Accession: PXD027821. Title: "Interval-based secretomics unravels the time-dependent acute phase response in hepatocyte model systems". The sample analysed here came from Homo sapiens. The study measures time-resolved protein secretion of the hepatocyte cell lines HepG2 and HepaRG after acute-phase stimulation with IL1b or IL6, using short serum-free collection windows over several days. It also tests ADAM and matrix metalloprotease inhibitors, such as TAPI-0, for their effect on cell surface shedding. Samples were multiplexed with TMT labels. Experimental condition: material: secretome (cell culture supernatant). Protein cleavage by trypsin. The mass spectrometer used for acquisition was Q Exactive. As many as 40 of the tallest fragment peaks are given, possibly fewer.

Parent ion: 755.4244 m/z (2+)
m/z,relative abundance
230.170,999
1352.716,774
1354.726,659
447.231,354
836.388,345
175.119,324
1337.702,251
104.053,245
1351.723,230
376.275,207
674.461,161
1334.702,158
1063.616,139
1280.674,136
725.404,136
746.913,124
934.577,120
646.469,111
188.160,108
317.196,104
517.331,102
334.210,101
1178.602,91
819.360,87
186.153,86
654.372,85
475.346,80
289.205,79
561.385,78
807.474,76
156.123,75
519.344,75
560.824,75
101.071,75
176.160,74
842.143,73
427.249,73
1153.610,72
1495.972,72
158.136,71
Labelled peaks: 101.071 (imm(Q)), 175.119 (y1+), 230.170 (cleaved tag), 289.205 (a1+), 447.231 (y4+), 560.824 (b6++), 646.469 (a2+), 674.461 (b2+), 746.913 (precursor-NH3++), 819.360 (y7-NH3+), 836.388 (y7+), 934.577 (b4+), 1063.616 (b5+)
Best candidate: (+229.16)-SK(+229.16)PYEGSQR, 0.99
Error: -0.7 ppm
Bond coverage: 5 of 8
Protein match: Dedicator of cytokinesis protein 5 (DOCK5, Q9H7D0)
Position in protein: 1824-1832
Taxon: Homo sapiens
Stretches of unproven order: S1-K2, P3-Y4, S7-Q8